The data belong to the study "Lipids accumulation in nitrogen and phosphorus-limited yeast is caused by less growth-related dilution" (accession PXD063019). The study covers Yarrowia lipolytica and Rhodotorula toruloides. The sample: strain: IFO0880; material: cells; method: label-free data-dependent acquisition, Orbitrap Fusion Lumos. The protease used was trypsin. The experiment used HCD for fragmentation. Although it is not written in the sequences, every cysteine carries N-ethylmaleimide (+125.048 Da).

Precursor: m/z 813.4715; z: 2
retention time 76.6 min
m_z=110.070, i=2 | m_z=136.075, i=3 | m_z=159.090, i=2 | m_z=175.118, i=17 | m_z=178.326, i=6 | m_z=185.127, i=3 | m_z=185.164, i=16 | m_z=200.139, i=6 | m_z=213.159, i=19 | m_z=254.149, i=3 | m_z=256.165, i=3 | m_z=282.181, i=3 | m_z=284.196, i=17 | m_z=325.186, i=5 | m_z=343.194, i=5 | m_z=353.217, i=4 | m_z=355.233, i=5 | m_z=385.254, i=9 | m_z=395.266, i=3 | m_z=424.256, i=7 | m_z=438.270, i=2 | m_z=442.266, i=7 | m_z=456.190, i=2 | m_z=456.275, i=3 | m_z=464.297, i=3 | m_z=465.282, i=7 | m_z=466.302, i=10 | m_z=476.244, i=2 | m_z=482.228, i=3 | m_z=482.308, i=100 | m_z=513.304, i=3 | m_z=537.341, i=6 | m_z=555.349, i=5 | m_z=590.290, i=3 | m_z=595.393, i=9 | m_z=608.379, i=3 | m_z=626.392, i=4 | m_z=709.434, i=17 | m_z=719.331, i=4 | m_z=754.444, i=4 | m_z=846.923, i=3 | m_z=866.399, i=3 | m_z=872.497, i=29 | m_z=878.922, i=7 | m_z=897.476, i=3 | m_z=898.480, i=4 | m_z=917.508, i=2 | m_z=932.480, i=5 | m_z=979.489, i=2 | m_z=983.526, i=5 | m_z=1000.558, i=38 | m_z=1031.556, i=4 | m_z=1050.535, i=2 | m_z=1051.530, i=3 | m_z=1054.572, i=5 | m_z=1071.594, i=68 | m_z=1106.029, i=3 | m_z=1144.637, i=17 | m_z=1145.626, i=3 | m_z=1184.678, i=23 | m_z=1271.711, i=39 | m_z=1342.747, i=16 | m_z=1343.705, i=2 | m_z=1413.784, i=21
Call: VLAASLAQYNLPPLR (confidence 0.99)
Calculated mass: 1624.9301 Da
Error: -1.0 ppm
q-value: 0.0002
Observed mass: 1624.928 Da
Fragment annotation: 175.12 = y1, 385.25 = y3, 482.31 = y4, 595.39 = y5, 709.43 = y6, 872.50 = y7, 1000.56 = y8, 1071.59 = y9, 1184.68 = y10, 1271.71 = y11, 1342.75 = y12, 1413.78 = y13, 213.16 = b2, 284.20 = b3, 355.23 = b4, 442.27 = b5, 555.35 = b6, 626.39 = b7, 754.44 = b8, 917.51 = b9, 1031.56 = b10, 1144.64 = b11, 464.30 = y4-H2O, 465.28 = y4-NH3, 983.53 = y8-NH3, 1054.57 = y9-NH3, 424.26 = b5-H2O, 537.34 = b6-H2O, 608.38 = b7-H2O, 185.16 = a2, 185.13 = internal LA, 256.17 = internal LAA, 325.19 = internal NLP, 343.19 = internal LAAS, 136.08 = imm(Y)